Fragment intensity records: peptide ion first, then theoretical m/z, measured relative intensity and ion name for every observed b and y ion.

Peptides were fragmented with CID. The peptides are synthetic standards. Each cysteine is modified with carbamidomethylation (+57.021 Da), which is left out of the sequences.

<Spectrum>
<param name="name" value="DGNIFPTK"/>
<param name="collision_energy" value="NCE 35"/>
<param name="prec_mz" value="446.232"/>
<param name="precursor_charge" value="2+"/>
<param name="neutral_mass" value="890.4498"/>
<MZ>147.113 173.056 248.160 287.099 345.213 360.208 388.719 400.183 492.282 547.251 605.366 644.304 719.409 745.352</MZ>
<rel>3.0 2.8 3.2 21.2 50.0 7.3 2.2 35.5 100.0 20.4 28.5 1.9 7.6 3.9</rel>
<ann>"y1" "b2" "y2" "b3" "y3" "y6 2+" "y7 2+" "b4" "y4" "b5" "y5" "b6" "y6" "b7"</ann>
</Spectrum>

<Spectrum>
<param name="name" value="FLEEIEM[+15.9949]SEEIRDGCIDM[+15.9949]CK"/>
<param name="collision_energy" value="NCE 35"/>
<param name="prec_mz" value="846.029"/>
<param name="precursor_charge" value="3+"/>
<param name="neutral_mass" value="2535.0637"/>
<MZ>261.160 285.107 307.143 341.649 390.202 450.175 454.179 519.245 569.206 585.739 632.329 642.281 682.290 706.802 761.372 771.323 814.839 819.372 888.357 899.342 908.407 927.898 952.878 984.440 995.439 1009.420 1014.369 1041.953 1073.942 1115.471 1124.482 1170.470 1195.005 1195.486 1253.524 1283.554 1366.608 1412.597 1694.758 1854.788</MZ>
<rel>11.1 0.9 1.2 0.2 12.4 0.5 8.1 16.7 7.0 17.9 14.3 15.4 4.9 11.6 9.9 13.7 41.8 8.7 35.4 9.2 4.7 1.6 100.0 3.6 3.4 57.6 5.0 12.0 63.6 0.6 4.2 0.2 7.2 7.2 4.4 1.1 5.5 0.1 0.8 0.2</rel>
<ann>"b2" "y4 2+" "y2" "y5 2+" "b3" "y7 2+" "y3" "b4" "y4" "y9 2+" "b5" "y10 2+" "y5" "y11 2+" "b6" "y12 2+" "y13 2+" "b13 2+" "y14 2+" "y7" "b7" "b15 2+" "y15 2+" "b16 2+" "b8" "y16 2+" "y8" "b17 2+" "y17 2+" "b18 2+" "b9" "y9" "y19 2+" "b19 2+" "b10" "y10" "b11" "y11" "b14" "b15"</ann>
</Spectrum>

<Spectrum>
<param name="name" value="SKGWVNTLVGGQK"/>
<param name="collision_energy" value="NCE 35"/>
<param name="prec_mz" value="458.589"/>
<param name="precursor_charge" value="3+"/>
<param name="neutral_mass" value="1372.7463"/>
<MZ>137.081 138.089 147.113 195.111 216.134 230.121 244.645 273.156 275.171 279.655 301.187 332.193 336.677 351.711 387.201 389.214 408.732 443.743 458.267 459.235 488.283 493.277 521.788 550.298 551.306 558.303 579.817 601.367 614.328 672.346 702.414 773.394 816.457 886.478 915.526 985.547</MZ>
<rel>0.1 0.1 1.2 0.3 8.3 0.9 10.0 0.6 0.3 0.8 5.5 4.9 7.0 4.7 9.4 59.8 8.3 52.5 0.1 1.7 100.0 21.1 7.0 1.1 0.4 9.3 2.8 11.5 7.6 7.9 11.5 6.9 0.7 4.8 0.1 0.2</rel>
<ann>"b3 2+" "y2 2+" "y1" "y4 2+" "b2" "b4 2+" "y5 2+" "b3" "y2" "b5 2+" "y6 2+" "y3" "b6 2+" "y7 2+" "b7 2+" "y4" "y8 2+" "b8 2+" "y9 2+" "b4" "y5" "b9 2+" "b10 2+" "b11 2+" "y10 2+" "b5" "y11 2+" "y6" "b12 2+" "b6" "y7" "b7" "y8" "b8" "y9" "b9"</ann>
</Spectrum>

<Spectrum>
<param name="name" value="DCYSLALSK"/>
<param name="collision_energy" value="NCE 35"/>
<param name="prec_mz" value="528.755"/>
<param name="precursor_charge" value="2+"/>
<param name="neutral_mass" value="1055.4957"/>
<MZ>209.637 234.145 276.065 347.229 391.226 418.266 439.128 471.242 618.382 639.244 710.281 781.445 823.365 910.398 941.476</MZ>
<rel>0.1 15.5 34.2 9.8 0.5 14.4 8.6 5.0 38.1 1.8 6.4 100.0 10.3 3.1 0.1</rel>
<ann>"y4 2+" "y2" "b2" "y3" "y7 2+" "y4" "b3" "y8 2+" "y6" "b5" "b6" "y7" "b7" "b8" "y8"</ann>
</Spectrum>

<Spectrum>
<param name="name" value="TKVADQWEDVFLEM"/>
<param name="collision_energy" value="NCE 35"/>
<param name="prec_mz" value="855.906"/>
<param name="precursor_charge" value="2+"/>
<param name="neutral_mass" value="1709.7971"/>
<MZ>279.101 329.218 392.185 400.255 415.214 515.282 537.249 539.253 586.783 638.322 643.341 660.317 716.859 753.349 781.380 805.382 829.420 882.391 958.463 1068.471 1073.490 1172.558 1196.529 1311.556 1319.627 1382.593 1432.711 1481.662 1561.753</MZ>
<rel>6.9 1.6 8.7 3.5 0.6 7.0 0.7 22.0 6.3 7.5 12.3 9.1 39.6 5.6 100.0 1.1 14.6 4.1 17.5 10.1 11.0 77.3 4.2 2.8 46.8 1.3 62.5 4.3 2.0</rel>
<ann>"y2" "b3" "y3" "b4" "b7 2+" "b5" "b9 2+" "y4" "b10 2+" "y5" "b6" "b11 2+" "b12 2+" "y6" "b13 2+" "y13 2+" "b7" "y7" "b8" "y8" "b9" "b10" "y9" "y10" "b11" "y11" "b12" "y12" "b13"</ann>
</Spectrum>